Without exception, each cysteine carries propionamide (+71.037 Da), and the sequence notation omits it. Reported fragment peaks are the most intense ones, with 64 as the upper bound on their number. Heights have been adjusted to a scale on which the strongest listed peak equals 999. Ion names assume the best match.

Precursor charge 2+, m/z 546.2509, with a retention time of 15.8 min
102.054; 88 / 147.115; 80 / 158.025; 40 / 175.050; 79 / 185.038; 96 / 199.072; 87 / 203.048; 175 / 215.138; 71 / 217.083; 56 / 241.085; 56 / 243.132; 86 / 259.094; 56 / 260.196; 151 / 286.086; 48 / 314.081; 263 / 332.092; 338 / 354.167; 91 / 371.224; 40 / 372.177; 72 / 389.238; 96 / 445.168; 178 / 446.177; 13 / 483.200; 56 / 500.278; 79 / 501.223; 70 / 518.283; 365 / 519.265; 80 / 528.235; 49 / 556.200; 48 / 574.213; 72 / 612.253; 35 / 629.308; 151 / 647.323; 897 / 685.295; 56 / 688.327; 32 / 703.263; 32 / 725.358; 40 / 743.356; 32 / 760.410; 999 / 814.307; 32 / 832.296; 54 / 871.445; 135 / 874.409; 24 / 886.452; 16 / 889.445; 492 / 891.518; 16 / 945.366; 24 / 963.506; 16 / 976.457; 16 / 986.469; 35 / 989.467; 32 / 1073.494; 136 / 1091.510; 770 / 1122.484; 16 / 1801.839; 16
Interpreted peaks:
* 147.115 = y1
* 389.238 = y3
* 518.283 = y4
* 647.323 = y5
* 259.094 = b2
* 445.168 = b3
* 574.213 = b4
* 703.263 = b5
* 945.366 = b7
* 371.224 = y3-H2O
* 500.278 = y4-H2O
* 629.308 = y5-H2O
* 241.085 = b2-H2O
* 556.200 = b4-H2O
* 102.054 = a1
* 354.167 = internal EEL-H2O
* 372.177 = internal EEL
Peptide call: EEWEELEK
Estimated confidence: 55%
Next best: EEWEEELK 40%

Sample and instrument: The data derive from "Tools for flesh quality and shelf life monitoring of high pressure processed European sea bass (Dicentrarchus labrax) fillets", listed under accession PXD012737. The sample was sourced from Dicentrarchus labrax. The study tests how high pressure processing (600 MPa, 25 °C, 5 min) affects the quality and shelf life of European sea bass fillets stored at 2 °C, compared with unprocessed control fillets. Label-free SWATH-MS proteomics was run on pooled myofibrillar and sarcoplasmic protein extracts from control and processed fillets after short-term and long-term storage. Protease: trypsin. These spectra were measured on TripleTOF 5600.